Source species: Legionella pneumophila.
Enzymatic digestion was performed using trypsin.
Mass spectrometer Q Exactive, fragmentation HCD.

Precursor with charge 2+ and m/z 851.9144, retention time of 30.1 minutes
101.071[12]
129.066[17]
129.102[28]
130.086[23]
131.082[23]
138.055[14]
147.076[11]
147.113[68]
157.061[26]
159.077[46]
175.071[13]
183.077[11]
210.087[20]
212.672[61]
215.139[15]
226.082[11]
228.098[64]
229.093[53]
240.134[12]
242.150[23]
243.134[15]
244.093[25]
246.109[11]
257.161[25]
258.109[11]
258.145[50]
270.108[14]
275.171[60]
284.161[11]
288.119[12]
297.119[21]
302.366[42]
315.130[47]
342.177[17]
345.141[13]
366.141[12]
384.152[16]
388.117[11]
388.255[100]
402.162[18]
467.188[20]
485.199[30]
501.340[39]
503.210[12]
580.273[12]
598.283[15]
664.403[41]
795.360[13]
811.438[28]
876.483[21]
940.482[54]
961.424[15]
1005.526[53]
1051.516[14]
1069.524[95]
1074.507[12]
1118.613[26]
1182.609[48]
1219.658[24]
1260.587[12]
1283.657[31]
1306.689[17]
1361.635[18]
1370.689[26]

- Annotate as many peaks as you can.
  147.113,y1 +K
275.171,y2 +Q
388.255,y3 +L
501.340,y4 +L
664.403,y5 +Y
811.438,y6 +M(+15.99)
940.482,y7 +E
1069.524,y8 +E
1182.609,y9 +L
1283.657,y10 +T
1370.689,y11 +S
159.077,b2 +AS
246.109,b3 +S
129.102,y1-H2O
130.086,y1-NH3
257.161,y2-H2O
258.145,y2-NH3
876.483,y7-CH4SO
1005.526,y8-CH4SO
1051.516,y8-H2O
1118.613,y9-CH4SO
1219.658,y10-CH4SO
1306.689,y11-CH4SO
228.098,b3-H2O
315.130,b4-H2O
402.162,b5-H2O
503.210,b6-H2O
131.082,a2
147.076,int SS-CO
157.061,int SS-H2O
175.071,int SS
215.139,int TL
242.150,int LQ
243.134,int LE
101.071,Q immonium

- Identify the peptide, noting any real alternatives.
  ASSSSTLEEM(+15.99)YLLQK
Assignment confidence: secure, 99%
Close rivals: none

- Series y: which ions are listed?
  y1, y2, y3, y4, y5, y6, y7, y8, y9, y10 and y11.

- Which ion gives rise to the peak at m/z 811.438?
  m/z 811.438 is y6: the last 6 residues (MYLLQK), charge 1+.

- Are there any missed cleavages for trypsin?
  No site was missed.

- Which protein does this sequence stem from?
  NADH-quinone oxidoreductase (JBJ86_04390, A0AAN5PEI8), residues 316 to 330; the same sequence is also encoded elsewhere (other genes: 4).